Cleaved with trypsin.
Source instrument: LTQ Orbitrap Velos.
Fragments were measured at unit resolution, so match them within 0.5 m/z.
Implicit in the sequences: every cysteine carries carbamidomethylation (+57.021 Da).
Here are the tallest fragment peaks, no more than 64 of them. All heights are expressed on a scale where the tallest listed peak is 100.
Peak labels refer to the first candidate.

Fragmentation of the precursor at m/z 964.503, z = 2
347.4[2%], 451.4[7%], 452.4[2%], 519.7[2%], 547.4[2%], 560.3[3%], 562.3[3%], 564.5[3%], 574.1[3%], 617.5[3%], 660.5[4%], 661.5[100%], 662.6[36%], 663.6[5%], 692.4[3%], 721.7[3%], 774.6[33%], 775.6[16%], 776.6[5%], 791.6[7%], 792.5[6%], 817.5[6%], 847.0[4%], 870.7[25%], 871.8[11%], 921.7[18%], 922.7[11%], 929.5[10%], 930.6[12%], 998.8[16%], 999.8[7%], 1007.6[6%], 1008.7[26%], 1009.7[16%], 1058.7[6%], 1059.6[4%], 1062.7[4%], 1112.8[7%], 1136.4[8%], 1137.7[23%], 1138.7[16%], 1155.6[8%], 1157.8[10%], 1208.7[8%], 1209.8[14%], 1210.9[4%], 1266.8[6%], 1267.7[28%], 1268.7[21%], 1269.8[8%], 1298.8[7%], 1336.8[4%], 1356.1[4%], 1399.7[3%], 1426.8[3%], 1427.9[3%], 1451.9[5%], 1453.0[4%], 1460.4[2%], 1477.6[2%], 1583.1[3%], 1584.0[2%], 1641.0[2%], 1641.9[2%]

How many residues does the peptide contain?
16 residues.

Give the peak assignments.
y3+ 451.4; y3+ 13C 452.4; y4-NH3+ 547.4; y5+ 661.5; y5+ 13C 662.6; a6+ 692.4; y6+ 774.6; y6+ 13C 775.6; b7+ 791.6; y7+ 921.7; y7+ 13C 922.7; b9+ 1007.6; y8+ 1008.7; y8+ 13C 1009.7; y9+ 1137.7; y9+ 13C 1138.7; y10+ 1208.7; b11+ 1267.7; b11+ 13C 1268.7; y12+ 1451.9; y12+ 13C 1453.0; y13+ 1583.1; y13+ 13C 1584.0; b14+ 1641.0; b14+ 13C 1641.9

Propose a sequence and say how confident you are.
VFVMDQAESFLPLYLR
Estimated confidence: high, 99%